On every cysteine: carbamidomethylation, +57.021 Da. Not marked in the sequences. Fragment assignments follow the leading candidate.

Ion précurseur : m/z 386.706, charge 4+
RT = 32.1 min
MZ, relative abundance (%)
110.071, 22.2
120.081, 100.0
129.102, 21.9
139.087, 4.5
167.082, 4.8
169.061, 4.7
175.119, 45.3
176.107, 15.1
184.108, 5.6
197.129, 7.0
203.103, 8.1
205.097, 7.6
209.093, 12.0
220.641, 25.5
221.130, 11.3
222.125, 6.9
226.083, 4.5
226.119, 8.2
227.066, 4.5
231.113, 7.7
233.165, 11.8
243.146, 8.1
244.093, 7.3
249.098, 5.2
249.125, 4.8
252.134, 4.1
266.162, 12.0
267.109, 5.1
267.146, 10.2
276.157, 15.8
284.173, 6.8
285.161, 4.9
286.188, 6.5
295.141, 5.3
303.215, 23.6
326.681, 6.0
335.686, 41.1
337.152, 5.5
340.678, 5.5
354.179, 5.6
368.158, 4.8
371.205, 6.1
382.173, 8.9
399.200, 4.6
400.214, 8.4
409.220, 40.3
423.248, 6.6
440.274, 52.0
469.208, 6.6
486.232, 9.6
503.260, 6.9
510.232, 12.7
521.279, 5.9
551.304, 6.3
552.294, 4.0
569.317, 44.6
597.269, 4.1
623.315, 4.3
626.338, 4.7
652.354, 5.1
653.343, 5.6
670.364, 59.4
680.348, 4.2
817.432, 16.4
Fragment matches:
175.119 → y1 +R
303.215 → y2 +K
440.274 → y3 +H
220.641 → y3++
569.317 → y4 +E
285.161 → y4++
670.364 → y5 +T
335.686 → y5++
817.432 → y6 +F
409.220 → y6++
243.146 → b2 +NK
371.205 → b3 +Q
486.232 → b4 +D
286.188 → y2-NH3
423.248 → y3-NH3
551.304 → y4-H2O
552.294 → y4-NH3
276.157 → y4-H2O++
652.354 → y5-H2O
653.343 → y5-NH3
326.681 → y5-H2O++
400.214 → y6-H2O++
521.279 → y8-NH3++
226.119 → b2-NH3
354.179 → b3-NH3
469.208 → b4-NH3
597.269 → b5-NH3
221.130 → FT-CO internal
231.113 → FT-H2O internal
244.093 → QD internal
249.098 → EH-H2O internal
249.125 → FT internal
266.162 → HK internal
267.109 → EH internal
368.158 → TEH internal
110.071 → immonium H
120.081 → immonium F
Peptide call: NKQDQLFTEHKR
Reliability: 98%
Alternative assignments: none
Elemental formula: C66H106N22O21 | Monoisotopic mass: 1542.7903 Da | Backbone bonds with an ion: 9 of 11 | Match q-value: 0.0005 | Species: Homo sapiens | Residues whose order the peaks leave open: N1-K2, Q5-L6

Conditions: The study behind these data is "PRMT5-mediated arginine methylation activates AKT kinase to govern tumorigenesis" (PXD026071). The material is from Homo sapiens. Recorded for this sample: strain: HEK293T; material: cells; genotype: HA-AKT1 overexpression; time: 48 h post transfection; extract: HA immunoprecipitation, AKT1 gel band. Digestion: trypsin. MS2 spectra: HCD, acquired on Orbitrap Fusion Lumos.